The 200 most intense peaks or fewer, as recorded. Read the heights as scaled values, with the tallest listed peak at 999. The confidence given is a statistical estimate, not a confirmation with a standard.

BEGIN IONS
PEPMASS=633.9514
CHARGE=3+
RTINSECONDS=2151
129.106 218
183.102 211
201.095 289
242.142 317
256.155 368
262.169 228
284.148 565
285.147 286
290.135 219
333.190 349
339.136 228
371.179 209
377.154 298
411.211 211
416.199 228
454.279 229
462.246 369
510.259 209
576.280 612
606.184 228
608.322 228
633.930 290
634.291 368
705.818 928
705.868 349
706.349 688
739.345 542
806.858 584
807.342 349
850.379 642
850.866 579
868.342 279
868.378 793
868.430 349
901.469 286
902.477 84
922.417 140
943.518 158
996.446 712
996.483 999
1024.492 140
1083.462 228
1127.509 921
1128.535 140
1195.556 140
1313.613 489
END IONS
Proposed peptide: [+42.0106]-ASSSDPWMKEYNEASR (confidence 90%)
Modifications: acetylation on the N-terminus
Precursor error: +11.5 ppm
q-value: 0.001
Observed mass: 1898.832 Da
Residues whose order the peaks leave open: A1-S2, S4-D5, A14-R16
Assigned peaks:
  201.095 b2
  333.190 y3
  462.246 y4
  576.280 y5
  705.818 y11++
  739.345 y6
  806.858 y13++
  850.379 y14++
  850.866 y14++ 13C
  868.378 y7
  996.483 y8
  1127.509 y9
  1313.613 y10

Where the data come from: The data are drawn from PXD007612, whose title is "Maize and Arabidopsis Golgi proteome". Species listed for the study: Arabidopsis thaliana and Zea mays. The sample was digested using trypsin. The mass spectrometer was TripleTOF 5600.